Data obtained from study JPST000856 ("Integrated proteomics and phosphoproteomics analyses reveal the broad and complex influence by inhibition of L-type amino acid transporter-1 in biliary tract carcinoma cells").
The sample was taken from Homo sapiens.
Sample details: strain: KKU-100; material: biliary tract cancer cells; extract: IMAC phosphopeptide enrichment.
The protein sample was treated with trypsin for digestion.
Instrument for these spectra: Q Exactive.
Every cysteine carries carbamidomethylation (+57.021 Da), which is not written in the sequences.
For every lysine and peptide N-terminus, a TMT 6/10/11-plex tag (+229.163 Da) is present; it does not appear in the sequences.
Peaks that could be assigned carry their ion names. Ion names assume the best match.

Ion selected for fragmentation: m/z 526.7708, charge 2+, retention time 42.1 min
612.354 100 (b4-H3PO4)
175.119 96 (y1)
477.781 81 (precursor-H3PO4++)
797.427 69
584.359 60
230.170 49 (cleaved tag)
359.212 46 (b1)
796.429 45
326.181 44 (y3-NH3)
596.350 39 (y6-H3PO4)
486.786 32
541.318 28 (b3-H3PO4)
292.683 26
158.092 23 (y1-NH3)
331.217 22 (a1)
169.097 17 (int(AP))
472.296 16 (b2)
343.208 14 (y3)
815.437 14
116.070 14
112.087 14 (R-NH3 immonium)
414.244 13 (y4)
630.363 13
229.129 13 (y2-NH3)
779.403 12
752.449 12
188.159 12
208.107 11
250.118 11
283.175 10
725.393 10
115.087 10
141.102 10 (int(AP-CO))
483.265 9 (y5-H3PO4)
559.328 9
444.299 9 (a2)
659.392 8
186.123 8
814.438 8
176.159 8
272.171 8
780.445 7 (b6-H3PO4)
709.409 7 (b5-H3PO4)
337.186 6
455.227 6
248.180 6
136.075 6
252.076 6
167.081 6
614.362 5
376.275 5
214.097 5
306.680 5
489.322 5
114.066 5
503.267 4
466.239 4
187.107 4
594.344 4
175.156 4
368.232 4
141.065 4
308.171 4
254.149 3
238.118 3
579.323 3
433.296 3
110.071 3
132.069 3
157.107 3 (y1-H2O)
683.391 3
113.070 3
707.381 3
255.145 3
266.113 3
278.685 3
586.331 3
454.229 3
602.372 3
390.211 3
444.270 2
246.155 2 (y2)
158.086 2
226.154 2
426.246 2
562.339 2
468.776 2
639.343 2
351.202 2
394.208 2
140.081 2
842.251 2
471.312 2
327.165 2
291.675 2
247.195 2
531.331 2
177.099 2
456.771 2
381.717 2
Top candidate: ELS[Phospho]APAR
Certainty: firm
Lower-ranked matches: none
Molecular formula: C39[13C]4H75N11[15N]O16P | Theoretical neutral mass: 1051.5266 Da | Precursor mass error: +0.4 ppm | Intensity explained: 53% | Bonds covered: 6 of 6 | Source protein: Iron-sulfur cluster assembly enzyme ISCU (ISCU, Q9H1K1) | Residues: 27-33